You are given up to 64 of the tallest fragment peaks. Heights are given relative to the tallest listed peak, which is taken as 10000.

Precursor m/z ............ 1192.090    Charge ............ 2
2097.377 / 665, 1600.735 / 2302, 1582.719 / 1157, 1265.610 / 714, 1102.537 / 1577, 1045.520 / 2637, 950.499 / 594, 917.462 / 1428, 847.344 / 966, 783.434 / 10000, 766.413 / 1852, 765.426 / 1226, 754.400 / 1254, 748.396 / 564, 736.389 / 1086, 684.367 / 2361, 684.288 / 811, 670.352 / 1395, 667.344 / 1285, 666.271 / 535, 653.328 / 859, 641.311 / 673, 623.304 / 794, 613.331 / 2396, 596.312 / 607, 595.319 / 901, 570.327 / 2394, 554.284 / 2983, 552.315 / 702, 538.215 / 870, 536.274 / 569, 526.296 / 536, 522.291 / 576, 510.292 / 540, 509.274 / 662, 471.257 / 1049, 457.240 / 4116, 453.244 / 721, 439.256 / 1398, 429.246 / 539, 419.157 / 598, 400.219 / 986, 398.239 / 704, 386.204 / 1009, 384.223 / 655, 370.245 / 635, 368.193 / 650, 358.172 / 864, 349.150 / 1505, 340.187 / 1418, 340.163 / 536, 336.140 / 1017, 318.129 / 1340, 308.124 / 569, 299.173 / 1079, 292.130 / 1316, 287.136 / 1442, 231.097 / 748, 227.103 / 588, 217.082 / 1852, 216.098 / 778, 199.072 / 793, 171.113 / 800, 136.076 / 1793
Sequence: AVSQAINVPELVDSLYQGYSET - good, 90%
Modified residues: none
Matched intensity: 69%
Backbone bonds with an ion: 9 of 21
Neutral mass: 2382.165 Da
Peptide ends: one end was not made by the enzyme
Stretches of unproven order: A1-V2, S3-Q4, P9-L15, Q17-Y19, S20-T22
Labelled peaks:
2097.377 / 665 = ?, 1600.735 / 2302 = y14+, 1582.719 / 1157 = y14-H2O+, 1265.610 / 714 = ?, 1102.537 / 1577 = ?, 1045.520 / 2637 = ?, 950.499 / 594 = ?, 917.462 / 1428 = ?, 847.344 / 966 = y7+, 783.434 / 10000 = b8+, 766.413 / 1852 = b8-NH3+, 765.426 / 1226 = b8-H2O+, 754.400 / 1254 = ?, 748.396 / 564 = ?, 736.389 / 1086 = ?, 684.367 / 2361 = b7+, 684.288 / 811 = y6+, 670.352 / 1395 = ?, 667.344 / 1285 = b7-NH3+, 666.271 / 535 = y6-H2O+, 653.328 / 859 = ?, 641.311 / 673 = internal PELVDS, 623.304 / 794 = ?, 613.331 / 2396 = ?, 596.312 / 607 = ?, 595.319 / 901 = ?, 570.327 / 2394 = b6+, 554.284 / 2983 = internal PELVD, 552.315 / 702 = b6-H2O+, 538.215 / 870 = y5-H2O+, 536.274 / 569 = ?, 526.296 / 536 = ?, 522.291 / 576 = ?, 510.292 / 540 = ?, 509.274 / 662 = ?, 471.257 / 1049 = ?, 457.240 / 4116 = b5+, 453.244 / 721 = ?, 439.256 / 1398 = internal VPEL, 429.246 / 539 = a5+, 419.157 / 598 = ?, 400.219 / 986 = internal SQAI, 398.239 / 704 = internal AINV, 386.204 / 1009 = b4+, 384.223 / 655 = ?, 370.245 / 635 = ?, 368.193 / 650 = b4-H2O+, 358.172 / 864 = ?, 349.150 / 1505 = internal YQG, 340.187 / 1418 = internal PEL, 340.163 / 536 = ?, 336.140 / 1017 = y3+, 318.129 / 1340 = y3-H2O+, 308.124 / 569 = internal GYS, 299.173 / 1079 = internal AIN, 292.130 / 1316 = internal YQ, 287.136 / 1442 = internal SQA, 231.097 / 748 = y2-H2O+, 227.103 / 588 = internal PE, 217.082 / 1852 = internal SE, 216.098 / 778 = internal SQ, 199.072 / 793 = internal SE-H2O, 171.113 / 800 = b2+, 136.076 / 1793 = Y immonium

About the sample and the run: Enzyme: trypsin. The instrument used was Orbitrap Exploris 480.